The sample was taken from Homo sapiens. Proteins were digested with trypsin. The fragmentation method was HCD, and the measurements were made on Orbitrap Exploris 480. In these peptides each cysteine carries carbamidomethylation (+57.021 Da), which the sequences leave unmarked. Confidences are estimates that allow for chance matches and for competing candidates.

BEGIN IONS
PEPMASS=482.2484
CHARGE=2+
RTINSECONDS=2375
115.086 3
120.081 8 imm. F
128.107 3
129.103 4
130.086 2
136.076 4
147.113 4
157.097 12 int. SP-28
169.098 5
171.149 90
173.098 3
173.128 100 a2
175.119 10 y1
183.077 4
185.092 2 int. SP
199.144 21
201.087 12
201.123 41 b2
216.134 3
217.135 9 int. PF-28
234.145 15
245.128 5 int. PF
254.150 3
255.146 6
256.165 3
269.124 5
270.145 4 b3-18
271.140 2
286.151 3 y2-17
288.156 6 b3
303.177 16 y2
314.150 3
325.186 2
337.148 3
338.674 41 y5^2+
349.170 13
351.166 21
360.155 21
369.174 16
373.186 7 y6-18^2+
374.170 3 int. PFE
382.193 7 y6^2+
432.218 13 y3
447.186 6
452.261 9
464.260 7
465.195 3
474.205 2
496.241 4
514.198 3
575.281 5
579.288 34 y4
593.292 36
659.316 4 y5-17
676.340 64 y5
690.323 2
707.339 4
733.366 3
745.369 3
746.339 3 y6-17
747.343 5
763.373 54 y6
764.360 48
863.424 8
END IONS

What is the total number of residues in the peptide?
Its length is 8 residues.

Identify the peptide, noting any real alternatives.
SLSPFEQR
Est. probability: 99%
Alternatives: none in contention

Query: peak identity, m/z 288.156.
Ion: b3. m/z: 288.156. Corresponds to the first 3 residues (SLS), charge 1+.

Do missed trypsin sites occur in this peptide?
Missed sites: 0.